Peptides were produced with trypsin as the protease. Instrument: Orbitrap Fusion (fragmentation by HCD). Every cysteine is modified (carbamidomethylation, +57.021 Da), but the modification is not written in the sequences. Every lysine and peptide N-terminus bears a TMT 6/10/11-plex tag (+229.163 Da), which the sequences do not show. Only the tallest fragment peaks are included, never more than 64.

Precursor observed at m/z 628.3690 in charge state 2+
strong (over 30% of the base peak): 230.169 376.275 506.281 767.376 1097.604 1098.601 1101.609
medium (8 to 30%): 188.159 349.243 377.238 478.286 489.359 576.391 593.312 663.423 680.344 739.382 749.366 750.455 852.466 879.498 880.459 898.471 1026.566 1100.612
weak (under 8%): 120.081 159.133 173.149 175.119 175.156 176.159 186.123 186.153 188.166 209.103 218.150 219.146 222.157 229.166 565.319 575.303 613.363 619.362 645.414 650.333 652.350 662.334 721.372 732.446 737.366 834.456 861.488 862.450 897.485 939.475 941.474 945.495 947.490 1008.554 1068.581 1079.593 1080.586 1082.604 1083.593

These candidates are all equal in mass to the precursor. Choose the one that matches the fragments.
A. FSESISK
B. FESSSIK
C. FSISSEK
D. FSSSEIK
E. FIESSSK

B, that is, FESSSIK. Matches among the b and y ions: 8 for A, 12 for B, 4 for C, 6 for D and 5 for E.

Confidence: firm
Peak assignments: 120.081 is Imm-F, 230.169 is tag ion, 349.243 is a1, 376.275 is y1, 377.238 is b1, 478.286 is a2, 489.359 is y2, 506.281 is b2, 565.319 is a3, 575.303 is b3-H2O, 576.391 is y3, 593.312 is b3, 619.362 is prec-H2O 2+, 645.414 is y4-H2O, 652.350 is a4, 662.334 is b4-H2O, 663.423 is y4, 680.344 is b4, 732.446 is y5-H2O, 739.382 is a5, 749.366 is b5-H2O, 750.455 is y5, 767.376 is b5, 852.466 is a6, 861.488 is y6-H2O, 862.450 is b6-H2O, 879.498 is y6, 880.459 is b6